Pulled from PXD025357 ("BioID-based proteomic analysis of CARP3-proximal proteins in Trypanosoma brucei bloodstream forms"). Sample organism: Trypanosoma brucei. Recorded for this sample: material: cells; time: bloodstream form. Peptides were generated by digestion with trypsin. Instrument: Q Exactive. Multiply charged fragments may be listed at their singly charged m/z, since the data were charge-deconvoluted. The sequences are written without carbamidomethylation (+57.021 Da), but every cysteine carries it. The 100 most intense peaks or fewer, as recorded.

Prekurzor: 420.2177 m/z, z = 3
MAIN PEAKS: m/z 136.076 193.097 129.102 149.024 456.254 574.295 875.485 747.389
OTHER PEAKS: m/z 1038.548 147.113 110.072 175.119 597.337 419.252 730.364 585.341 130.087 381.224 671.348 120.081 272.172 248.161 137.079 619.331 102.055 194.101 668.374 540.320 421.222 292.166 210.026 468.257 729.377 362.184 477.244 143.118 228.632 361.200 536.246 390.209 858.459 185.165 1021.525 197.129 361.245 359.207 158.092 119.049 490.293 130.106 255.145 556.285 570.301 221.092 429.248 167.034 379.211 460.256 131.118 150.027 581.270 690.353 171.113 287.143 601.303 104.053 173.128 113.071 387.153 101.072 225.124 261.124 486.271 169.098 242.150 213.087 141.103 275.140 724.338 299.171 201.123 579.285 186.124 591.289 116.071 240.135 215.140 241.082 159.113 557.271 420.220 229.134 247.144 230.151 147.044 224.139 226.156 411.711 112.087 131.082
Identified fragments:
imm(Q) 101.07
imm(E) 102.06
y2-NH3 2+ 116.07
y1-H2O 129.10
y1-NH3 130.09
y1-H2O isotope 130.11
imm(Y) 136.08
imm(Y) isotope 137.08
y1 147.11
a2 193.10
a2 isotope 194.10
b2 221.09
y2-H2O 230.15
y2 248.16
y3 361.25
int QEE 387.15
y4 490.29
y5 619.33
y6-H2O 729.38
y6-NH3 730.36
y6 747.39
y7-NH3 858.46
y7 875.49
y8-NH3 1021.53
y8 1038.55
Call: GYYKQEELTK - 90%
Mods: none; Precursor error: +5.7 ppm; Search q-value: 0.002